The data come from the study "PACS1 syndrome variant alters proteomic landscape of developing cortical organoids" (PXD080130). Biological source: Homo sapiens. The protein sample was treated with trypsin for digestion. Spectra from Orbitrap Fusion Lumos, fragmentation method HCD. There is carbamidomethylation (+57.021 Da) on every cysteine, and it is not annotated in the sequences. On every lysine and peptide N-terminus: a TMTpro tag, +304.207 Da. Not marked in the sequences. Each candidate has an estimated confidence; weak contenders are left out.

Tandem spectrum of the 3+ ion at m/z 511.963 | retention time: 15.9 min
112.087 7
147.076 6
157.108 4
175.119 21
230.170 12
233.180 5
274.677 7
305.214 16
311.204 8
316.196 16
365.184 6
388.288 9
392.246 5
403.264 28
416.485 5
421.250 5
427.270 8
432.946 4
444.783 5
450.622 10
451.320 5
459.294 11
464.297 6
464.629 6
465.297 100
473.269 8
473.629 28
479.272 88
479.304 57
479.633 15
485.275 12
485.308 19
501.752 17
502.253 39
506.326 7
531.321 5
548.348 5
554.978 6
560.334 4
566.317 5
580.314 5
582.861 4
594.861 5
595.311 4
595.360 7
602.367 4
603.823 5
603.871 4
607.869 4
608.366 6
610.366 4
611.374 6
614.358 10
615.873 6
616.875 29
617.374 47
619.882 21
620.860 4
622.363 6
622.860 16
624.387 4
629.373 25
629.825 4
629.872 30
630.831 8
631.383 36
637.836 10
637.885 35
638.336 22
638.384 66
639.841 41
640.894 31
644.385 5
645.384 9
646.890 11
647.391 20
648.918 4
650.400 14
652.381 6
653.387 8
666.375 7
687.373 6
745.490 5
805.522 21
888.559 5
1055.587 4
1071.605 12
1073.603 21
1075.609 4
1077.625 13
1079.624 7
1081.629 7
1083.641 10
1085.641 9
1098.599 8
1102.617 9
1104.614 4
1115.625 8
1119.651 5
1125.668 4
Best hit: SRT[+79.9663]PTKR (0.98)
Formula: C50[13C]14H115N16[15N]4O20P; Theoretical neutral mass: 1532.8685 Da; Cleavages seen: 4 of 6; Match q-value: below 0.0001; From protein: Serine/arginine repetitive matrix protein 2 (SRRM2, Q9UQ35); Position in protein: 497-503; Organism: Homo sapiens
Labelled peaks: 175.119 (y1), 805.522 (y4), 403.264 (y4++), 392.246 (b1), 548.348 (b2), 274.677 (b2++), 365.184 (b3++), 157.108 (y1-H2O), 888.559 (y5-H3PO4), 444.783 (y5-H3PO4++), 531.321 (b2-NH3), 631.383 (b3-H3PO4), 316.196 (b3-H3PO4++), 479.304 (p-H3PO4+++), 112.087 (imm. R-NH3), 305.214 (cleaved tag)